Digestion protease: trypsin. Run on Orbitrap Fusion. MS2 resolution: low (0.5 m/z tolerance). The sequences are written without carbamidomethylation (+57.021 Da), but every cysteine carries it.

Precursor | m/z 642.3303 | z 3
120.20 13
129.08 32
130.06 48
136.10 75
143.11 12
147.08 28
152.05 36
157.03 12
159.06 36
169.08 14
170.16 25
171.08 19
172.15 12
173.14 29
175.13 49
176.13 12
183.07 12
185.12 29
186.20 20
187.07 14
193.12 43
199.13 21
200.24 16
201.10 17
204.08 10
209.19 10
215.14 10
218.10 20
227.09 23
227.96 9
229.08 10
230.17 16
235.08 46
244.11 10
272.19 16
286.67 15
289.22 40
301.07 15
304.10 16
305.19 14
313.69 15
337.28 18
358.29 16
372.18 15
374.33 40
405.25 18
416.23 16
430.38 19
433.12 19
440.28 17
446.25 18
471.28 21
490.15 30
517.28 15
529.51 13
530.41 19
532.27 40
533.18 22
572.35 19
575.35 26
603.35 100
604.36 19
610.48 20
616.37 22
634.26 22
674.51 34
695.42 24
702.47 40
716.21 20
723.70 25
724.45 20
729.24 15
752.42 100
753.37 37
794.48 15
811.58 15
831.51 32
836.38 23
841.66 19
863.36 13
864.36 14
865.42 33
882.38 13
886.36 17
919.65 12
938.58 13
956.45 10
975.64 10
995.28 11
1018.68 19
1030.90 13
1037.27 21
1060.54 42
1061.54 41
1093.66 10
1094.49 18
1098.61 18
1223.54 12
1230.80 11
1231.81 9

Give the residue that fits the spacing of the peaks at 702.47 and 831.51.
For a gap of 129.04, the match is glutamate (E), with residue mass 129.04.

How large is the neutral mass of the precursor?
Mass (neutral) 1923.969 Da, computed as (m/z − 1.00728) × 3.

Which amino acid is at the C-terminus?
Residue: arginine (R).

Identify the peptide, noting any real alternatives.
RLYGIVEGGDLGYVEER - almost certain

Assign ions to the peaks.
175.13: y1
304.10: y2
532.27: y4
695.42: y5
752.42: y6
865.42: y7
1094.49: y10
1223.54: y11
603.35: b5
702.47: b6
831.51: b7
1060.54: b10
811.58: b15++
129.08: a1
405.25: a3
575.35: a5
136.10: imm. Y
604.36: b5 isotope
753.37: y6 isotope